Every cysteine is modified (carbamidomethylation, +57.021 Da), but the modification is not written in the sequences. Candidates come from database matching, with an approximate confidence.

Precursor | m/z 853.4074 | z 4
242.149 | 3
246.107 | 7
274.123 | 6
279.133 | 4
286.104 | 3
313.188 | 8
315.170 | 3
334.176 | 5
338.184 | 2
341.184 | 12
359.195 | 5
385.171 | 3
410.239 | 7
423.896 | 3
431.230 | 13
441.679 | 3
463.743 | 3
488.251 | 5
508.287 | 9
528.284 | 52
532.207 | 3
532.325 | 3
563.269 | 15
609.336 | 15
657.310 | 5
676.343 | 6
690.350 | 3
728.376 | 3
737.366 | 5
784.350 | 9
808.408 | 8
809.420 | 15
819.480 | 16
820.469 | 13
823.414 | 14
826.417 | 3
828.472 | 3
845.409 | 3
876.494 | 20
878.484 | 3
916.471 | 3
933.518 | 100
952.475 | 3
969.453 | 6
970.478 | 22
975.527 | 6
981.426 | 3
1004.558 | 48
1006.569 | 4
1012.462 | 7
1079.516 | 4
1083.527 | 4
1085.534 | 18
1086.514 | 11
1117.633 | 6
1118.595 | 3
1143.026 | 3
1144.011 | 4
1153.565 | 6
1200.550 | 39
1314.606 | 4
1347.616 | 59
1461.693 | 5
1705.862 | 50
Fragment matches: 242.149 = int(LAG), 334.176 = int(GIY), 338.184 = y2, 410.239 = y7++, 508.287 = y4, 609.336 = y5, 657.310 = b12++, 819.480 = y7, 823.414 = b8, 876.494 = y8, 916.471 = y9-NH3, 933.518 = y9, 952.475 = b9-H2O, 970.478 = b9, 1004.558 = y10, 1117.633 = y11
Sequences that fit:
  SILNNGHSFQ(+0.98)VDFVDDDNSSTLAGGPITGIYR [toss-up, 50%]
  SILNNGHSFQVDFVDDDN(+0.98)SSTLAGGPITGIYR [long shot, 25%]
  SILNN(+0.98)GHSFQVDFVDDDNSSTLAGGPITGIYR [long shot, 10%]
From protein: Carbonic anhydrase (cahz, Q92051); Protein positions: 58-89; Organism: Danio rerio

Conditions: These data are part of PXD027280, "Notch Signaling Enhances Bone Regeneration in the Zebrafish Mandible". Derived from Danio rerio. Conditions of this sample: material: regenerating mandible tissue. Digestion: trypsin. The measurements were made on Q Exactive HF. These are deconvoluted peaks, so an ion of higher charge, the precursor included, can appear at its 1+ m/z.